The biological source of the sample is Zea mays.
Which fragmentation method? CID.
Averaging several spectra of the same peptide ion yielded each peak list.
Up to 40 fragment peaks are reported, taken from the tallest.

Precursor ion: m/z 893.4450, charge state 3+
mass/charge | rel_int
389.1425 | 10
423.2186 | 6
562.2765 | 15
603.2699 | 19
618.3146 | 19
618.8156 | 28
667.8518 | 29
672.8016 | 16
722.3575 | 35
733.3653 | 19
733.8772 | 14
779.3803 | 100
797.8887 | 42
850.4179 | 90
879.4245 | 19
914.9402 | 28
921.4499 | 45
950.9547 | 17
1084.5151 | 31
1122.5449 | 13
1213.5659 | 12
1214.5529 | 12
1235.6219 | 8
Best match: EVC[Carbamidomethyl]LTPTHLAIVMEYAAGGELFEK
Estimated confidence: very high
Other candidates: -
PTMs: carbamidomethylation on C3 | Formula: C120H188N28O37S2 | Calculated mass: 2677.3132 Da | Explained intensity: 95% | Bonds covered: 12 of 23 | Order taken from the database: E1-C3, L4-T5, P6-A10, G19-L21, F22-K24
Ions assigned:
m/z 423.2186: y3
m/z 722.3575: y6
m/z 779.3803: y7
m/z 850.4179: y8
m/z 921.4499: y9
m/z 1084.5151: y10
m/z 1213.5659: y11
m/z 672.8016: y12(2+)
m/z 389.1425: b3
m/z 603.2699: b5
m/z 1122.5449: b10
m/z 1235.6219: b11
m/z 618.3146: b11(2+)
m/z 667.8518: b12(2+)
m/z 733.3653: b13(2+)
m/z 797.8887: b14(2+)
m/z 879.4245: b15(2+)
m/z 914.9402: b16(2+)
m/z 618.8156: b11(2+) M+1
m/z 733.8772: b13(2+) M+1
m/z 1214.5529: y11 M+1